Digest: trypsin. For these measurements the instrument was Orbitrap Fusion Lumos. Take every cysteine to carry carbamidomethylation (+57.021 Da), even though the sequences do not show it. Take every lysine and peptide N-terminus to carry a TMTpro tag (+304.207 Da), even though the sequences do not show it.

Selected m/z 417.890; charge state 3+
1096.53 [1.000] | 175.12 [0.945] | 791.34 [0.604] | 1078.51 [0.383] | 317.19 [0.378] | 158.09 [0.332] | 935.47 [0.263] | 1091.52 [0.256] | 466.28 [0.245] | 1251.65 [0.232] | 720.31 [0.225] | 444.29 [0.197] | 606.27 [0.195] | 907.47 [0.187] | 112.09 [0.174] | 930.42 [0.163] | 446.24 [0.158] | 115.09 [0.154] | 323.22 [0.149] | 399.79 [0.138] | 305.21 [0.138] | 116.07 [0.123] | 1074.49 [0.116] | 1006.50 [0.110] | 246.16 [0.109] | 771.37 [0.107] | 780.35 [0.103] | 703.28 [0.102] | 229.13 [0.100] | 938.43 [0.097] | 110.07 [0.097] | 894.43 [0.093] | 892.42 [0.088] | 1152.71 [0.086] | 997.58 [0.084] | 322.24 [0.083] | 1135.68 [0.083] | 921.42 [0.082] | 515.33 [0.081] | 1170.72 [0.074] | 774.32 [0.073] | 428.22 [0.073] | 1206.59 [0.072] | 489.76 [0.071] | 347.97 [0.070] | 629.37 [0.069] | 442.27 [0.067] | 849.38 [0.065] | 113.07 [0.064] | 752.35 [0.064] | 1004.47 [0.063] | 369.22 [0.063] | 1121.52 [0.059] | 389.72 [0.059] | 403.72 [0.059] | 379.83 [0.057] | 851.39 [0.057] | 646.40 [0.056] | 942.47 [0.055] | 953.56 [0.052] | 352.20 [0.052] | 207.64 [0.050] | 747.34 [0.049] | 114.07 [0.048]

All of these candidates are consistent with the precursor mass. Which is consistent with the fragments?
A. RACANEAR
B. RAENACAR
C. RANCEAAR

Result: C, RANCEAAR. Matching the b and y ions to the spectrum gives 5 for A, 5 for B and 11 for C.

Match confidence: secure, 99%
Fragment matches:
* 112.09 = Imm-R-17
* 158.09 = y1-17
* 175.12 = y1
* 229.13 = y2-17
* 246.16 = y2
* 305.21 = intact tag
* 317.19 = y3
* 403.72 = b4^2
* 428.22 = y4-18
* 446.24 = y4
* 515.33 = b2-17
* 606.27 = y5
* 629.37 = b3-17
* 646.40 = b3
* 703.28 = y6-17
* 720.31 = y6
* 774.32 = y7-17
* 791.34 = y7
* 907.47 = a5
* 935.47 = b5
* 1006.50 = b6
* 1251.65 = p